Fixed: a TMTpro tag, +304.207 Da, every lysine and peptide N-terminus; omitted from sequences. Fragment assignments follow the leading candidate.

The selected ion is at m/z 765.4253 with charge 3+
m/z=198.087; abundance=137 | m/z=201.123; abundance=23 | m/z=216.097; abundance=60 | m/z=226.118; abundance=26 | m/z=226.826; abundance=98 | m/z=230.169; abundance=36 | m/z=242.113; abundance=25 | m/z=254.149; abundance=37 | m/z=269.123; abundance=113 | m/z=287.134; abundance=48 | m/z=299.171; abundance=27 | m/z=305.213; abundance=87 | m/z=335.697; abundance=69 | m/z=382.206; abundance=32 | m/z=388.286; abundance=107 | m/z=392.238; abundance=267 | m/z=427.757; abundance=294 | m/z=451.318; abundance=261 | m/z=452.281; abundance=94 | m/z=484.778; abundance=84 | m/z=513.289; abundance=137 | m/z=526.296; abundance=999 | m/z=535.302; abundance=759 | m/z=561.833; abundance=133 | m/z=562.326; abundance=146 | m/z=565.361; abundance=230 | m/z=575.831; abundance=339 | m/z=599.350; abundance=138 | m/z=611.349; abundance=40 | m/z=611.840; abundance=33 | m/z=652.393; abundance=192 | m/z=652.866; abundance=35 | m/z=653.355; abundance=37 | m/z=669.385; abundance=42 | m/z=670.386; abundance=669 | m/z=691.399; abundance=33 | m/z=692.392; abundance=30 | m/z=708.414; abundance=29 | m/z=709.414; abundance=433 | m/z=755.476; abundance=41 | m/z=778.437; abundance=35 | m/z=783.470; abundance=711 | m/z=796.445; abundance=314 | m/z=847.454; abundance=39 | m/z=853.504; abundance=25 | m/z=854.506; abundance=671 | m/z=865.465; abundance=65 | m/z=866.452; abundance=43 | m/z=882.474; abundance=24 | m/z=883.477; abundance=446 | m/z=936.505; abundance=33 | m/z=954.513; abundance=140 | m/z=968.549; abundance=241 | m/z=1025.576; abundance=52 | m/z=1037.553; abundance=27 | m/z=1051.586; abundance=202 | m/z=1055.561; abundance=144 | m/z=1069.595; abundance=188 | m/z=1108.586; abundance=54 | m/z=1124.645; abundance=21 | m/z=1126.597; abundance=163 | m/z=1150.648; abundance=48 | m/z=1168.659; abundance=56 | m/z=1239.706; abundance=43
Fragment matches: y1 at 451.318; y2 at 565.361; y3 at 652.393; y4 at 709.414; y5 at 796.445; y6 at 883.477; y7 at 954.513; y8 at 1055.561; y9 at 1126.597; b1 at 452.281; b2 at 599.350; b3 at 670.386; b4 at 783.470; b5 at 854.506; b6 at 968.549; b7 at 1069.595; b8 at 1168.659; b9 at 1239.706; y4-H2O at 691.399; y4-NH3 at 692.392; y5-H2O at 778.437; y6-H2O at 865.465; y6-NH3 at 866.452; y7-H2O at 936.505; y8-H2O at 1037.553; y9-H2O at 1108.586; b7-H2O at 1051.586; b8-H2O at 1150.648; a4 at 755.476; int. NT-H2O at 198.087; int. TV at 201.123; int. NT at 216.097; int. ANT-H2O at 269.123; int. ANT at 287.134; int. LAN at 299.171; whole tag at 305.213
Leading candidate: FFALANTVATASSGSNK
Confidence: firm
Modifications: only the fixed ones
Formula: C90[13C]14H166N22[15N]4O31
Mass error: -1.0 ppm
Bonds covered: 16 of 16
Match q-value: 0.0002
Protein match: Nicotinate-nucleotide adenylyltransferase (Bd2547, Q6MK64)
Protein positions: 103-119
Organism: Bdellovibrio bacteriovorus
Observed mass: 2293.254 Da
Order not shown by the fragments: none

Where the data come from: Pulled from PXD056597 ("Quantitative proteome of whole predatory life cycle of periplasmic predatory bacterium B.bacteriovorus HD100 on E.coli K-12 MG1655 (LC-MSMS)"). Species sampled: Bdellovibrio bacteriovorus HD100. Proteins were proteolysed with trypsin. Source instrument: Orbitrap Fusion Lumos.